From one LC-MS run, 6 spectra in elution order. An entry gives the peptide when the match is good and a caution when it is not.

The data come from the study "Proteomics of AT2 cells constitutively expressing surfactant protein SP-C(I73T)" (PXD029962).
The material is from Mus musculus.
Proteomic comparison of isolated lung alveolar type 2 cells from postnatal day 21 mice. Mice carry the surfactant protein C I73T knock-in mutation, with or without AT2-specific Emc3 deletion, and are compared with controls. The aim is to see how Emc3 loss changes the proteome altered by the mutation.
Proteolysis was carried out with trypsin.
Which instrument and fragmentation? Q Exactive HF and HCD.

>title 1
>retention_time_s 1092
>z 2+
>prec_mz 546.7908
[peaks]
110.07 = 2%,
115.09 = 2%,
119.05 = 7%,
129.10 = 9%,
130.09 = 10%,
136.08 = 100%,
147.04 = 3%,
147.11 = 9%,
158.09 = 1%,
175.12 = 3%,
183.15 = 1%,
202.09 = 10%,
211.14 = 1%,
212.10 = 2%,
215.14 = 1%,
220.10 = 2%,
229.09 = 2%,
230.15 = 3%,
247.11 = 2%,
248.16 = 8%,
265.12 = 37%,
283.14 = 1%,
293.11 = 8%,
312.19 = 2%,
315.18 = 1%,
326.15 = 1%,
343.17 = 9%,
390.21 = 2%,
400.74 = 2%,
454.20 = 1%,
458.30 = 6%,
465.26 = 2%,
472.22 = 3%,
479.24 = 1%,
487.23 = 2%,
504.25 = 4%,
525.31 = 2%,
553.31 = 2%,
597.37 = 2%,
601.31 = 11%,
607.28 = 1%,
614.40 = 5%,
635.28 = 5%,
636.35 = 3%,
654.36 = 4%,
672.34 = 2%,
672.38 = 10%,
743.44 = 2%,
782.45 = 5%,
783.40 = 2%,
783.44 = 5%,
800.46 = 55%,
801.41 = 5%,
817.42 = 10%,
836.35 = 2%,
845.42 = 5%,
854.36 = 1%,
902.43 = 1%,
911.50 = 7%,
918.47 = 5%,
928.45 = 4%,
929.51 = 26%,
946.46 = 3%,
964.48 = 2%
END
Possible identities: not identified
Part of the spectrum fits: NNIHC[Carbamidomethyl]NTIAPNAGSR, 3+, precursor 546.93. Ions: 175.12: y1+ | 229.09: b2+ | 390.21: y4+ | 479.24: b4+ | 504.25: y5+ | 601.31: y6+ | 854.36: b7+

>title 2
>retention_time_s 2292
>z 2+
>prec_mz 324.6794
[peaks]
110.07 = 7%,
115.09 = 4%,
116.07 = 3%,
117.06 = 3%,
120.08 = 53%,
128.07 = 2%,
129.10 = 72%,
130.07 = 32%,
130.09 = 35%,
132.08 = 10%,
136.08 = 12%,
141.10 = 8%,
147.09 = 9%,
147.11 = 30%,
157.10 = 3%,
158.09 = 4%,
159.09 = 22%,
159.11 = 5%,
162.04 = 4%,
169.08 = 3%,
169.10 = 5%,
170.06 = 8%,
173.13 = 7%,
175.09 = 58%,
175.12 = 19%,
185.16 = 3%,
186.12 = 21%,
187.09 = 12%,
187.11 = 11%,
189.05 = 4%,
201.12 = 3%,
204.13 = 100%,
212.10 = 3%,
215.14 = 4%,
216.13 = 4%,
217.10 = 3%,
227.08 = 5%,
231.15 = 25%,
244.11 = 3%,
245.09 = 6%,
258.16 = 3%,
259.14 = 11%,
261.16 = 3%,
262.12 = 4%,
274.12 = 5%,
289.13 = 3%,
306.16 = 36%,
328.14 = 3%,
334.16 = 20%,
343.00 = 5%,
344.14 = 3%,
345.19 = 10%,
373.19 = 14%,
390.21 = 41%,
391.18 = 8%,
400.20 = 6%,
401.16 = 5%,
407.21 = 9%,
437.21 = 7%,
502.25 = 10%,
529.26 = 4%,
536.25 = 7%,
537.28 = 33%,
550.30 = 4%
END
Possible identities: none found

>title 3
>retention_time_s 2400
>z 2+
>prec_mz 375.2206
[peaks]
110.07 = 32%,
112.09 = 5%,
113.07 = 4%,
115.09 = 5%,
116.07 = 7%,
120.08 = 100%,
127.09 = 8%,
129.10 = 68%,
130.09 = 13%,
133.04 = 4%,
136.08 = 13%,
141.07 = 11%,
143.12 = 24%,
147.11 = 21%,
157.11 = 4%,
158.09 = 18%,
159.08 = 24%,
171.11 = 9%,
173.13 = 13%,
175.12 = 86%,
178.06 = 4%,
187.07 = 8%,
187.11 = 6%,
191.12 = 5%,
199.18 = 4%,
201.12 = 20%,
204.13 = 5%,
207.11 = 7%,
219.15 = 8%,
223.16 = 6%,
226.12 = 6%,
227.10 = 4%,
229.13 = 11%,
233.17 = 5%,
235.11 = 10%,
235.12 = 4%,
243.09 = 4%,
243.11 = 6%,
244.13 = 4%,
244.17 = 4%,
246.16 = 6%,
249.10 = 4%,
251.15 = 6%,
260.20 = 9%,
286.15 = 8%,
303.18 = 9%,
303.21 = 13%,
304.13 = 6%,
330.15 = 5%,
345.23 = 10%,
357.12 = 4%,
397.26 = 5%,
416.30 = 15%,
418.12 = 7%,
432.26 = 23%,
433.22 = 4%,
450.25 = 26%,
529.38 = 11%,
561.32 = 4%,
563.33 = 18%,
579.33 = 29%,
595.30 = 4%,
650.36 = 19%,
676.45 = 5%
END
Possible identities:
  VAFSVAR (strong, 95%)
Mass error: +4.6 ppm
Explained intensity: 41%
Protein's organism: Mus musculus
Fragment assignments: 112.09: imm(R-NH3) | 120.08: imm(F) | 143.12: a2+ | 157.11: y1-H2O+ | 158.09: y1-NH3+ | 171.11: b2+ | 175.12: y1+ | 229.13: y2-NH3+ | 246.16: y2+ | 345.23: y3+ | 432.26: y4+ | 561.32: y5-H2O+ | 579.33: y5+ | 650.36: y6+

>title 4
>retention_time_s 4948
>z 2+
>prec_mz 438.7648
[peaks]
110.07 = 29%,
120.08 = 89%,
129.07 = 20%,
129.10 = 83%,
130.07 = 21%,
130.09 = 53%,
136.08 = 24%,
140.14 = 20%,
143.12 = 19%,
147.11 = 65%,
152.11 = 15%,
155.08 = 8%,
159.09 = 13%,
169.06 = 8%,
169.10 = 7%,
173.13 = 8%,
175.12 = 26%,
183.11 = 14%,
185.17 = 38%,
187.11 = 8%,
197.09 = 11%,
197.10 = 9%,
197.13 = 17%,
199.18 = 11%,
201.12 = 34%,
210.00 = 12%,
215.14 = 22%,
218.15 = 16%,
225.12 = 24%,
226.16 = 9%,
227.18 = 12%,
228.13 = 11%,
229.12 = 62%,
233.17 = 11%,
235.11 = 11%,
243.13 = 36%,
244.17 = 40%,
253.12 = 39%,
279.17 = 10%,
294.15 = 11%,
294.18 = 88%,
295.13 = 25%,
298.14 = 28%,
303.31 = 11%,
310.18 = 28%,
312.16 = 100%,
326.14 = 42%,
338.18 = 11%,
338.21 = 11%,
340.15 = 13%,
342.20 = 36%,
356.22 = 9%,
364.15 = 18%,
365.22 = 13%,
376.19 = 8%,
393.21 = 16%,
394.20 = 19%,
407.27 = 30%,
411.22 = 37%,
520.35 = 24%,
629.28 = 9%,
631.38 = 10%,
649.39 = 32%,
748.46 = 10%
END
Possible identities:
  GAVEIIFK (strong, 95%)
Mass error: +3.9 ppm
Explained intensity: 36%
Protein's organism: Mus musculus
Fragment assignments: 120.08: imm(F) | 129.07: b2+ | 129.10: y1-H2O+ | 130.09: y1-NH3+ | 147.11: y1+ | 228.13: b3+ | 294.18: y2+ | 338.21: internal-EII-H2O | 342.20: internal-VEI | 356.22: internal-EII | 407.27: y3+ | 520.35: y4+ | 631.38: y5-H2O+ | 649.39: y5+ | 748.46: y6+

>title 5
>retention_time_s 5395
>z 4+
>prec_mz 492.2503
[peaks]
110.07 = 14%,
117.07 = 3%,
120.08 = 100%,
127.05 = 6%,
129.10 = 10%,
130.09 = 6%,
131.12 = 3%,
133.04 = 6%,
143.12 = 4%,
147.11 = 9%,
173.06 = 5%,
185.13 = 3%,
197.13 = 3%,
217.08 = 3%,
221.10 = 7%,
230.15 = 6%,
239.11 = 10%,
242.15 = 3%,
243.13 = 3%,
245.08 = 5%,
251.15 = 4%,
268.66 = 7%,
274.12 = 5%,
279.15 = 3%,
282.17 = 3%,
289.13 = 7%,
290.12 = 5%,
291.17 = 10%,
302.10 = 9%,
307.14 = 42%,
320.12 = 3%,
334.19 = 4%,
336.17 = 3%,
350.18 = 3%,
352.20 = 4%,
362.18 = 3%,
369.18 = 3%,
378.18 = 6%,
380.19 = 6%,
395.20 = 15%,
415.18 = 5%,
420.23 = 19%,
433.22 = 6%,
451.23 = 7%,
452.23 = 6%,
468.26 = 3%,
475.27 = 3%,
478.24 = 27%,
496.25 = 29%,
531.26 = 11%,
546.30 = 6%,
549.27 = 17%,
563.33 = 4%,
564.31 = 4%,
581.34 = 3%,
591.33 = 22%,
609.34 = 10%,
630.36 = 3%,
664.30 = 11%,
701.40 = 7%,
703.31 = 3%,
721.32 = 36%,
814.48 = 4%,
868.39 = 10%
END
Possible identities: none found

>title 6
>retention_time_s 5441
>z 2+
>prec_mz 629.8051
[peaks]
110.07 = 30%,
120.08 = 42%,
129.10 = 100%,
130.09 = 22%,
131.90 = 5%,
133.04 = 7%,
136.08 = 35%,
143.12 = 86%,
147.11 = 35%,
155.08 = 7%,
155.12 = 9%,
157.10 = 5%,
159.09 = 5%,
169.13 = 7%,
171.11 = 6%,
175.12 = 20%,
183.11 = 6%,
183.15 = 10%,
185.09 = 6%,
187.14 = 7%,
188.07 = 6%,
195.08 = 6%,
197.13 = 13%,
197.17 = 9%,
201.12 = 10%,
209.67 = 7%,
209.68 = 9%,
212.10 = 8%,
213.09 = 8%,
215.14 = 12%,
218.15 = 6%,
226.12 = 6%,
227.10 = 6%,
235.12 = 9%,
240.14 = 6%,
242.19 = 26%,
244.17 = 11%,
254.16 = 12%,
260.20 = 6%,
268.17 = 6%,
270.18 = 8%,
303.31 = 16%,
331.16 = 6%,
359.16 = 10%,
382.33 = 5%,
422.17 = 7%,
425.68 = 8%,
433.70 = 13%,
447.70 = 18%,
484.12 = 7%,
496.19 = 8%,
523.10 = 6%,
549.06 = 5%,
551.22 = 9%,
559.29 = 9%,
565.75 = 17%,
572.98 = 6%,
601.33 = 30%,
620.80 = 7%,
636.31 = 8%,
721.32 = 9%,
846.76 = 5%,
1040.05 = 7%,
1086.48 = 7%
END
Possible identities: unidentified